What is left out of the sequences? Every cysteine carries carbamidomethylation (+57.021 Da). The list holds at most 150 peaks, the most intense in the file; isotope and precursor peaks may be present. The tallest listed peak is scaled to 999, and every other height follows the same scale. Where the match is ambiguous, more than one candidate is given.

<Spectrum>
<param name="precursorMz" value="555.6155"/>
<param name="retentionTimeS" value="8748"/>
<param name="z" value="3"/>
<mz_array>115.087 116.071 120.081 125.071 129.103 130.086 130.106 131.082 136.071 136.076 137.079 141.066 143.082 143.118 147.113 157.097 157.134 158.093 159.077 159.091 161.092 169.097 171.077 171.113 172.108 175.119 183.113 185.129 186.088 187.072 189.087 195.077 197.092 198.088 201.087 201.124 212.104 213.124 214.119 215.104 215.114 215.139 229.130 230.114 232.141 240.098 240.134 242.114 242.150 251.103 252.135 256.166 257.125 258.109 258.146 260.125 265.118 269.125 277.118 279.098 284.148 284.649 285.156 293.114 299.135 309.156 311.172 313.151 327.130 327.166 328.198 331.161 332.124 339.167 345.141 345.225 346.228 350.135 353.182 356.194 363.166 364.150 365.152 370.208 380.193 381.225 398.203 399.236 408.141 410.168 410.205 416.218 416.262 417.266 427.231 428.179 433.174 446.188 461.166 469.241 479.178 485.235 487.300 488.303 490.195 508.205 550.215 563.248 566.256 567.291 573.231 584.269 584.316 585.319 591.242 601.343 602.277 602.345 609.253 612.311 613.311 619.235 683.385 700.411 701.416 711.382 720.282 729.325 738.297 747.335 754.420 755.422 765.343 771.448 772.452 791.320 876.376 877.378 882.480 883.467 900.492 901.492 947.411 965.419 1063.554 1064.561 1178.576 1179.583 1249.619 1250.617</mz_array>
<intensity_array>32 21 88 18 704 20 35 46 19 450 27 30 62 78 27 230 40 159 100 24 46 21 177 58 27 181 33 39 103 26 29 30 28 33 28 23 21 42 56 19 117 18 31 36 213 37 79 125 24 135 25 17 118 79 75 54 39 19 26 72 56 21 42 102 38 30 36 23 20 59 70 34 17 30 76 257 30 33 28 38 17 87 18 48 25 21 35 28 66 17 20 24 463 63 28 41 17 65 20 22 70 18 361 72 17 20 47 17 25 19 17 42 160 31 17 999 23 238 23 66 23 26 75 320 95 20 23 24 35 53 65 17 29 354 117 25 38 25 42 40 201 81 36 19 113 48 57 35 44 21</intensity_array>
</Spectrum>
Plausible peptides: {"GVTSAADYEAVNAALGR": "50%", "GVTSAADYEAVNAAIGR": "50%"}
The I/L forms fit the peaks equally well.
Measured neutral mass: 1663.825 Da
Ions assigned under the best match: 115.087 = internal AA-CO; 129.103 = a2; 130.106 = a2 M+1; 131.082 = internal SA-CO; 136.076 = imm(Y); 137.079 = imm(Y) M+1; 141.066 = internal SA-H2O; 143.082 = internal AA; 143.118 = internal AV-CO; 157.097 = b2; 157.134 = internal AL-CO; 158.093 = y1-NH3; 159.077 = internal SA; 161.092 = internal TS-CO; 171.077 = internal TS-H2O; 171.113 = internal AV; 175.119 = y1; 183.113 = internal VT-H2O; 185.129 = internal AL; 186.088 = internal NA; 187.072 = internal AD; 189.087 = internal TS; 201.087 = internal EA; 201.124 = internal VT; 212.104 = internal SAA-H2O; 214.119 = internal VN; 215.114 = y2-NH3; 230.114 = internal SAA; 232.141 = y2; 240.134 = b3-H2O; 242.114 = internal TSA-H2O; 242.150 = internal ALG; 251.103 = internal DY-CO; 256.166 = internal AAL; 257.125 = internal NAA; 258.109 = internal AAD; 258.146 = b3; 260.125 = internal TSA; 265.118 = internal YE-CO; 279.098 = internal DY; 285.156 = internal AVN; 293.114 = internal YE; 327.166 = b4-H2O; 328.198 = y3-NH3; 331.161 = internal TSAA; 345.141 = internal SAAD; 345.225 = y3; 346.228 = y3 M+1; 350.135 = internal ADY; 356.194 = internal AVNA; 364.150 = internal YEA; 365.152 = internal YEA M+1; 370.208 = internal NAAL; 398.203 = b5-H2O; 399.236 = y4-NH3; 408.141 = internal DYE; 416.218 = b5; 416.262 = y4; 417.266 = y4 M+1; 469.241 = b6-H2O; 479.178 = internal ADYE; 487.300 = y5; 488.303 = y5 M+1; 584.269 = b7-H2O; 584.316 = y6-NH3; 585.319 = y6-NH3 M+1; 601.343 = y6; 602.277 = b7; 602.345 = y6 M+1; 683.385 = y7-NH3; 700.411 = y7; 701.416 = y7 M+1; 747.335 = b8-H2O; 754.420 = y8-NH3; 755.422 = y8-NH3 M+1; 765.343 = b8; 771.448 = y8; 772.452 = y8 M+1; 876.376 = b9-H2O; 877.378 = b9-H2O M+1; 882.480 = y9-H2O; 883.467 = y9-NH3; 900.492 = y9; 901.492 = y9 M+1; 947.411 = b10-H2O; 965.419 = b10; 1063.554 = y10; 1064.561 = y10 M+1; 1178.576 = y11; 1179.583 = y11 M+1; 1249.619 = y12; 1250.617 = y12 M+1

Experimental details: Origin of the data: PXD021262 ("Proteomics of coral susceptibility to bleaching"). Experimental condition: organism: Montipora capitata; material: coral tissue and skeletal matrix. The protein sample was treated with trypsin for digestion. For these measurements the instrument was Q Exactive and fragmentation was done by HCD.